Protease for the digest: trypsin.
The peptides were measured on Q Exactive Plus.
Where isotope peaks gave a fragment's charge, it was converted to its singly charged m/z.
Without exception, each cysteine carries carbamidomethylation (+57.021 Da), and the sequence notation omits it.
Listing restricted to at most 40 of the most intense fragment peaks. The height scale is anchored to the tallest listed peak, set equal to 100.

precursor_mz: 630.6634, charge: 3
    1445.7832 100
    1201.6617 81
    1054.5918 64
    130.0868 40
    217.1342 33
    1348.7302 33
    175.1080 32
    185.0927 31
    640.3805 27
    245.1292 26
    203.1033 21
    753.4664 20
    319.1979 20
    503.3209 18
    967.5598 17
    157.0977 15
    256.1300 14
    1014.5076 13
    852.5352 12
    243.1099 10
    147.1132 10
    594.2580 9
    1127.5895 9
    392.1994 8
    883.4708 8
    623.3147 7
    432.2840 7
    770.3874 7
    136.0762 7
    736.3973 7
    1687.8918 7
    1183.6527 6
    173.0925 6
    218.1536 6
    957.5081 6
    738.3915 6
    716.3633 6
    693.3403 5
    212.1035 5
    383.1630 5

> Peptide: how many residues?
It contains 18 residues.

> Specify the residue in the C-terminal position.
K = lysine.

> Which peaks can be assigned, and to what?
[(147.1132, "y_1 +K"), (218.1536, "y_2 +A"), (319.1979, "y_3 +T"), (432.2840, "y_4 +I"), (503.3209, "y_5 +A"), (640.3805, "y_6 +H"), (753.4664, "y_7 +L"), (852.5352, "y_8 +V"), (967.5598, "y_9 +D"), (1054.5918, "y_10 +S"), (1201.6617, "y_11 +F"), (1348.7302, "y_12 +F"), (1445.7832, "y_13 +P"), (1687.8918, "y_16 +AGN"), (203.1033, "b_2 +TT"), (130.0868, "y_1-17"), (1183.6527, "y_11-18"), (185.0927, "b_2-18"), (256.1300, "b_3-18"), (175.1080, "a_2"), (173.0925, "internal-TA"), (212.1035, "internal-NP"), (217.1342, "internal-PF-28"), (243.1099, "internal-AGN"), (245.1292, "internal-PF"), (392.1994, "internal-PFF"), (594.2580, "internal-PFFSD")]

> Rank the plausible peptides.
#1 TTAGNPFFSDVLHAITAK: 99%

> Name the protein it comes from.
LacI family transcriptional regulator (TUM16652_36430, A0ABD0BXR2), residues 73 to 90 (shared; other genes: 6).

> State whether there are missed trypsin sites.
The peptide contains none.